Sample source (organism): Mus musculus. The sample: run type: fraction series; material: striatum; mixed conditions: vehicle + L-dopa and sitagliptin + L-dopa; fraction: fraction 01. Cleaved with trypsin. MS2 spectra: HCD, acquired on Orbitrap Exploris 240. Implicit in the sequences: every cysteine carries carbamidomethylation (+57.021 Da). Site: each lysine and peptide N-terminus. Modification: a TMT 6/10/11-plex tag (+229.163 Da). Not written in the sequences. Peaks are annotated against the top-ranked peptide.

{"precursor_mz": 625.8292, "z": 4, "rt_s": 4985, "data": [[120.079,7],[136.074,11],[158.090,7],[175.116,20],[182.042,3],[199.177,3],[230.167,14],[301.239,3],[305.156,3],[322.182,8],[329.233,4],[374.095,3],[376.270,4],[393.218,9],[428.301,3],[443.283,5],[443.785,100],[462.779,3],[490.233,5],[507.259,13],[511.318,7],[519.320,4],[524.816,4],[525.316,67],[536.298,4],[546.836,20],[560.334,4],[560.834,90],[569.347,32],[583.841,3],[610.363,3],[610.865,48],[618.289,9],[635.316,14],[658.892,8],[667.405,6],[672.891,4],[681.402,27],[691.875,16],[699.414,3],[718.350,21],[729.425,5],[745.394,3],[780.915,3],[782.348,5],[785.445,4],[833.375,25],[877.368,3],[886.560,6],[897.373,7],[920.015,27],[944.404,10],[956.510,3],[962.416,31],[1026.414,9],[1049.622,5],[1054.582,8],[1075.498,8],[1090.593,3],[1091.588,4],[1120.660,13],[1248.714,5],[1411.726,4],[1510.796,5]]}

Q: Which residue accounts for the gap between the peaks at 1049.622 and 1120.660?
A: That is a gap of 71.038, so it matches alanine (A) (residue mass 71.037).

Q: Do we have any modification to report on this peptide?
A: Yes - oxidation on M12.

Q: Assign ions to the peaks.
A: 120.079 [imm. F], 136.074 [imm. Y], 158.090 [y1-NH3], 175.116 [y1], 230.167 [cleaved tag], 305.156 [y2-NH3], 322.182 [y2], 393.218 [y3], 443.785 [b4^2+], 490.233 [y4-NH3], 507.259 [y4], 525.316 [b5^2+], 560.834 [b6^2+], 618.289 [y5-NH3], 635.316 [y5], 672.891 [b8-NH3^2+], 681.402 [b8^2+], 718.350 [y6-CH4SO], 729.425 [b9-NH3^2+], 782.348 [y6], 833.375 [y7-CH4SO], 886.560 [b4], 897.373 [y7], 962.416 [y8-CH4SO], 1026.414 [y8], 1049.622 [b5], 1075.498 [y9-CH4SO], 1120.660 [b6], 1248.714 [b7]

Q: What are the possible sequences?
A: IKADYAQLLEDM(+15.99)QNAFR (99%)

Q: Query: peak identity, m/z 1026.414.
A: The peak at m/z 1026.414 is y8: the last 8 residues (EDMQNAFR), charge 1+.

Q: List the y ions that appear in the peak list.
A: y1, y2, y3, y4, y5, y6, y7 and y8.

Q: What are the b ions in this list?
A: b4, b5, b6, b7 and b8.

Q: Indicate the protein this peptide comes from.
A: V-type proton ATPase catalytic subunit A (Atp6v1a, P50516), residues 597 to 613.